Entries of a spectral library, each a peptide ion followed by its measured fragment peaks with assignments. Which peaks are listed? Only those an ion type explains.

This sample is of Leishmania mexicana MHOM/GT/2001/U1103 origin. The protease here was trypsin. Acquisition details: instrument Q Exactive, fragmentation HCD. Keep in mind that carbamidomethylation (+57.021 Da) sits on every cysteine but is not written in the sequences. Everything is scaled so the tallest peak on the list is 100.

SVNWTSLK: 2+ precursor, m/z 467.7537
748.398 | 100 <y6>; 731.372 | 32 <y6-NH3>; 634.355 | 38 <y5>; 448.277 | 90 <y4>; 430.270 | 11 <y4-H2O>; 402.177 | 17 <internal NWT>; 384.166 | 24 <internal NWT-H2O>; 347.229 | 70 <y3>; 301.128 | 86 <internal NW>; 273.135 | 73 <internal NW-CO>;
260.197 | 38 <y2>; 201.123 | 37 <internal SL>; 187.108 | 47 <b2>
Posterior probability: 0.99

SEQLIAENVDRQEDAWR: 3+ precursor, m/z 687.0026
1058.461 | 32 <y8-NH3>; 922.460 | 15 <y15++ iso1>; 921.955 | 9 <y15++>; 913.442 | 8 <y15-NH3++>; 858.431 | 25 <y14++ iso1>; 857.928 | 15 <y14++>; 804.364 | 14 <y6>; 801.386 | 36 <y13++>; 745.347 | 45 <y12++ iso1>; 744.845 | 39 <y12++>;
709.826 | 11 <y11++ iso1>; 709.321 | 10 <y11++>; 676.309 | 8 <y5>; 645.307 | 11 <y10++ iso1>; 644.805 | 9 <y10++>; 547.261 | 17 <y4>; 529.235 | 11 <internal DRQE>; 480.737 | 20 <y7++>; 458.225 | 20 <b4>; 432.235 | 100 <y3>;
361.198 | 10 <y2>; 345.140 | 65 <b3>; 344.171 | 12 <y2-NH3>; 242.150 | 15 <internal QL>; 217.082 | 54 <b2>; 214.155 | 18 <internal QL-CO>; 201.086 | 10 <internal AE>; 189.087 | 57 <a2>
Posterior probability: 0.99

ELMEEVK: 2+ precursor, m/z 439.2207
748.391 | 4 <y6>; 635.307 | 93 <y5>; 504.267 | 75 <y4>; 489.200 | 3 <internal MEEV>; 486.254 | 50 <y4-H2O>; 390.132 | 77 <internal MEE>; 375.223 | 26 <y3>; 372.123 | 6 <internal MEE-H2O>; 358.162 | 12 <internal EEV>; 357.212 | 57 <y3-H2O>;
356.163 | 12 <b3-H2O>; 340.151 | 5 <internal EEV-H2O>; 261.090 | 85 <internal ME>; 259.092 | 52 <internal EE>; 246.181 | 100 <y2>; 243.134 | 6 <b2>; 241.082 | 17 <internal EE-H2O>; 233.095 | 27 <internal ME-CO>; 231.097 | 10 <internal EE-CO>; 229.119 | 3 <internal EV>;
228.171 | 12 <y2-H2O>; 225.124 | 14 <b2-H2O>; 215.139 | 84 <a2>; 201.124 | 13 <internal EV-CO>
Posterior probability: 0.99